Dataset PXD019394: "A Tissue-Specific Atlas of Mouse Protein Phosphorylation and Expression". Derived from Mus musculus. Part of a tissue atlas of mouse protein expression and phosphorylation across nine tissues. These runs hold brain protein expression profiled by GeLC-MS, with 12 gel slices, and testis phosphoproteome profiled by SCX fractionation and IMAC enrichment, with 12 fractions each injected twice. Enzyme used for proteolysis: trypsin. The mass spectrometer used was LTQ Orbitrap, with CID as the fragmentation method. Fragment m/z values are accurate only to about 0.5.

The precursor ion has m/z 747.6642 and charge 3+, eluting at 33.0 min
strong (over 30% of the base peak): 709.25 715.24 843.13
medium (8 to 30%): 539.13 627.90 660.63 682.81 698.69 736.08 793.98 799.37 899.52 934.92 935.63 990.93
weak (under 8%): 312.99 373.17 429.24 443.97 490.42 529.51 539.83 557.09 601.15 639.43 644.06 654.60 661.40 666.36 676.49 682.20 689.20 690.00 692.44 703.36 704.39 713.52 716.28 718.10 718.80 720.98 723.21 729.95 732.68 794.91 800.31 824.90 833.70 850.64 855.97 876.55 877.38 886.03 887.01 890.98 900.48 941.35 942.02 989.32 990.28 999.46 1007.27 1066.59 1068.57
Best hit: MLQAISPKQS(ph)PSSS(ph)PTHER
ID confidence: 50%
Lower-ranked matches: MLQAISPKQS(ph)PSS(ph)SPTHER, 10%; MLQAIS(ph)PKQSPSSS(ph)PTHER, 10%; MLQAISPKQS(ph)PS(ph)SSPTHER, 5%; something else, 25%
Measured neutral mass: 2239.971 Da
Fragment matches for the leading candidate: y5 (639.43); y9²⁺ (539.13); y13²⁺ (799.37); y14²⁺ (843.13); y15²⁺ (899.52); y16²⁺ (934.92); b3 (373.17); y14-H3PO4²⁺ (793.98); y16-H3PO4²⁺ (886.03); b10-H3PO4 (1066.59); b13-H2O²⁺ (709.25); y17-H2O³⁺ or y17-NH3³⁺ (660.63); p-H3PO4³⁺ (715.24)